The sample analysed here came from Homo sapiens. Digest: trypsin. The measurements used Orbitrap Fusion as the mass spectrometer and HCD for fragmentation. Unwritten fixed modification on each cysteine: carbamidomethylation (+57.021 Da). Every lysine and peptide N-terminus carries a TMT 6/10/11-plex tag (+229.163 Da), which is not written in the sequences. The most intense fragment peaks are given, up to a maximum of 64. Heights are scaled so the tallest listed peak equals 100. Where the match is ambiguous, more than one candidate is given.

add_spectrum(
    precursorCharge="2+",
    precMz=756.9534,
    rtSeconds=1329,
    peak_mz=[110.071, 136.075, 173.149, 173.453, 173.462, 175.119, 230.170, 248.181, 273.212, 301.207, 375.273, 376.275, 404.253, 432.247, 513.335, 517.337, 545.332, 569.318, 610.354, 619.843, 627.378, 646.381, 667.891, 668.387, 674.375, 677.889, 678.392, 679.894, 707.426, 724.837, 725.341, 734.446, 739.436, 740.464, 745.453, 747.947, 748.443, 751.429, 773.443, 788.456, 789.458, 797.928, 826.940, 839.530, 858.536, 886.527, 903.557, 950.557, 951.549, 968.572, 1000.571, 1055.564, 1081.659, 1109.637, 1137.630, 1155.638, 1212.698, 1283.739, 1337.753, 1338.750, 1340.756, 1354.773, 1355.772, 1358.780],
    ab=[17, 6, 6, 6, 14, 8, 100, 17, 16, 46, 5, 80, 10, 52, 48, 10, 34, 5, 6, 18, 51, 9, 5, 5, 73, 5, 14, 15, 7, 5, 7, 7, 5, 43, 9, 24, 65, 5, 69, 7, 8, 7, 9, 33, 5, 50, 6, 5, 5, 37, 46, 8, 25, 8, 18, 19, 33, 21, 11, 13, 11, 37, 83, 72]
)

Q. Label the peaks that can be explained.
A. 110.071 [Imm-H], 230.170 [cleaved tag], 273.212 [a1], 301.207 [b1], 376.275 [y1], 404.253 [a2], 432.247 [b2], 513.335 [y2], 517.337 [a3], 545.332 [b3], 569.318 [b8 2+], 610.354 [y3-NH3], 627.378 [y3], 646.381 [a4], 674.375 [b4], 740.464 [y4], 745.453 [a5], 747.947 [p-H2O 2+], 748.443 [p-NH3 2+], 773.443 [b5], 839.530 [y5], 858.536 [a6], 886.527 [b6], 950.557 [y6-H2O], 951.549 [y6-NH3], 968.572 [y6], 1000.571 [b7], 1081.659 [y7], 1109.637 [a8], 1137.630 [b8], 1212.698 [y8]

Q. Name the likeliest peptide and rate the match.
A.
- AMIEVINHK | secure, 99%

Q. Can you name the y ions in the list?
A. y1, y2, y3, y4, y5, y6, y7 and y8.

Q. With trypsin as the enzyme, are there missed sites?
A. Missed cleavages: none.

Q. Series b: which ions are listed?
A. b1, b2, b3, b4, b5, b6, b7 and b8.

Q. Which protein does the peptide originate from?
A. Tripeptidyl-peptidase 2 (TPP2, P29144), residues 313 to 321.